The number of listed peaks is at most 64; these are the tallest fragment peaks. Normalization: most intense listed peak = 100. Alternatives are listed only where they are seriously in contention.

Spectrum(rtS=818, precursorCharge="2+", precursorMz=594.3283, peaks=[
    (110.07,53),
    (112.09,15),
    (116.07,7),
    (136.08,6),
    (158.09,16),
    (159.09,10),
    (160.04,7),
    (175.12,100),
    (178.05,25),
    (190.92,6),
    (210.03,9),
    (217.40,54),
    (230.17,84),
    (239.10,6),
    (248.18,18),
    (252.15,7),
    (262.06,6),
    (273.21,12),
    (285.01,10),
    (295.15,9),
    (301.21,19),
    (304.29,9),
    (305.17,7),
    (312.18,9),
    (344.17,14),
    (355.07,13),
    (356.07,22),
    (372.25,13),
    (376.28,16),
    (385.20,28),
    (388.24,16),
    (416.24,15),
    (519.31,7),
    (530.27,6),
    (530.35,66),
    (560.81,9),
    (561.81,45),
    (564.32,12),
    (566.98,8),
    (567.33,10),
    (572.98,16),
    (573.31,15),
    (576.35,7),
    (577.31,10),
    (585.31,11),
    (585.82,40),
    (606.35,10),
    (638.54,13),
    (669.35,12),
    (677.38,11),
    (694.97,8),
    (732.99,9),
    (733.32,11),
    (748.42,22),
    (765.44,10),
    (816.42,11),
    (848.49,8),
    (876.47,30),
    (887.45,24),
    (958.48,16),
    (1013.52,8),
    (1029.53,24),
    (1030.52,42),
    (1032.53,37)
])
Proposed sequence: (tmt)-AAFSAAQHR
Confidence: confident
PTMs: a TMT 6/10/11-plex tag on the N-terminus | Elemental formula: C49[13C]4H83N16[15N]O14 | Precursor error: +0.9 ppm | Share of listed intensity explained: 42% | Bonds covered: 8 of 8 | Observed mass: 1186.642 Da | Termini: one end was not made by the enzyme | Order taken from the database: none
Peak labels: 110.07 immonium H; 112.09 immonium R-NH3; 158.09 y1-NH3; 175.12 y1; 230.17 cleaved tag; 273.21 a1; 295.15 y2-NH3; 301.21 b1; 312.18 y2; 372.25 b2; 519.31 b3; 585.82 p-NH3^2+; 606.35 b4; 669.35 y6; 677.38 b5; 748.42 b6; 816.42 y7; 848.49 a7; 876.47 b7; 887.45 y8; 1013.52 b8

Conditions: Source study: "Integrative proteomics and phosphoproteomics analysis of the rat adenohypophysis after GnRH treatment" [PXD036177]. The sample was sourced from Rattus norvegicus. Sample details: material: adenohypophysis; multiplexed conditions: negative control and GnRH (gonadorelin) treated. Digestion: trypsin. The instrument was Q Exactive HF, and the fragmentation method was HCD.